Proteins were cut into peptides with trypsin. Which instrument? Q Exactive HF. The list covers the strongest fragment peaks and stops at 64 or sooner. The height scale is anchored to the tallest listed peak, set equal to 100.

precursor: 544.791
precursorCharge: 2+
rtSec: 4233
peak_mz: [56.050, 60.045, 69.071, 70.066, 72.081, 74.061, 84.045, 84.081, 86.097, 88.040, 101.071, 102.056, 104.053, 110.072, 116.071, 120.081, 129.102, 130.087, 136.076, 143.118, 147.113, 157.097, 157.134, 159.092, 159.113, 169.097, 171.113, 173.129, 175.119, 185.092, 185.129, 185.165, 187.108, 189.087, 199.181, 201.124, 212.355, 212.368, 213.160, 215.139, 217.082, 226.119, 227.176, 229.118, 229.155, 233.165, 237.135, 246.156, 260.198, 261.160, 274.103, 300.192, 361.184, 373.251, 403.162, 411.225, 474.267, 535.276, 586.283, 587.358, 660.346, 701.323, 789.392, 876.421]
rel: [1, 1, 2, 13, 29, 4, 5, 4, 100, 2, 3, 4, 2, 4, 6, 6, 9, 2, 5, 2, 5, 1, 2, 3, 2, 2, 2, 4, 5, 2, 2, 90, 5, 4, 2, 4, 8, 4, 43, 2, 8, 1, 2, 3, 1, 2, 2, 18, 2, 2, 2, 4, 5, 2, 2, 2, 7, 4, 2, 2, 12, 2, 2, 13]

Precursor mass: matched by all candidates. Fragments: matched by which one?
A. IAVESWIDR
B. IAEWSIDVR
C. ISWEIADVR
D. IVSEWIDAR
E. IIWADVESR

Result: D, IVSEWIDAR. Matched b and y ions per candidate: 2 for A, 2 for B, 2 for C, 9 for D and 2 for E.

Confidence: 99%
Fragment assignments:
- 60.045: imm S
- 72.081: imm V
- 84.045: imm E-H2O
- 86.097: imm L/I
- 88.040: imm D
- 102.056: imm E
- 159.092: imm W
- 159.113: int. VS-CO
- 169.097: int. VS-H2O
- 175.119: y1
- 185.165: a2
- 187.108: int. VS
- 189.087: int. SE-CO
- 201.124: int. ID-CO
- 213.160: b2
- 217.082: int. SE
- 229.118: int. ID
- 246.156: y2
- 300.192: b3
- 361.184: y3
- 403.162: int. SEW
- 411.225: b4-H2O
- 474.267: y4
- 660.346: y5
- 789.392: y6
- 876.421: y7